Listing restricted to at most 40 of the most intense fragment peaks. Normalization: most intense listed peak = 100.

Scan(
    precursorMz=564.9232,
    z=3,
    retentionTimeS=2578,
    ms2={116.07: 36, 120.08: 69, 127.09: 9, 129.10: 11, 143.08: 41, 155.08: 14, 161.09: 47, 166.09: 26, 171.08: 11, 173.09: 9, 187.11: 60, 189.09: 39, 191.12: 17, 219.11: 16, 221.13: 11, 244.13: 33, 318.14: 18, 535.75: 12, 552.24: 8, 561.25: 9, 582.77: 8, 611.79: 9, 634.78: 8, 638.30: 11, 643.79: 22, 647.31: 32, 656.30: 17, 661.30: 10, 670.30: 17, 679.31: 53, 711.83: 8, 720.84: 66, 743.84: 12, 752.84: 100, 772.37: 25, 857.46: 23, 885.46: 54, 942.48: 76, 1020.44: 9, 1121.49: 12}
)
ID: STFATDDRKEGM[Oxidation]TAF (good, 90%)
Modified residues: oxidation on M12 | Chemical formula: C71H109N19O27S | Calculated monoisotopic mass: 1691.7461 Da | Error: +1.0 ppm | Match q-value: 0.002 | Protein match: Enoyl-CoA hydratase, mitochondrial (ECHS1, P30084) | Species: Homo sapiens | Measured neutral mass: 1691.748 Da
What each peak is:
- imm(F), 120.08
- int AT-H2O, 155.08
- a2, 161.09
- y1, 166.09
- b2-H2O, 171.08
- int AT, 173.09
- b2, 189.09
- y2-H2O, 219.11
- b3-H2O, 318.14
- y9++, 535.75
- y11-CH4SO++, 611.79
- y11-H2O++, 634.78
- y11++, 643.79
- y12-CH4SO++, 647.31
- y12-H2O++, 670.30
- y12++, 679.31
- y13-CH4SO++, 720.84
- y13-H2O++, 743.84
- y13++, 752.84

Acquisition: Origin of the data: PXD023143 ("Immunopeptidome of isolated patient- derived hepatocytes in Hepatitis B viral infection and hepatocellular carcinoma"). Sample from Homo sapiens. Sample details: extract: HLA-I bound peptides (immunoprecipitation). Data were acquired on peptides that had not been treated with a protease. For these measurements the instrument was Orbitrap Fusion Lumos and fragmentation was done by HCD.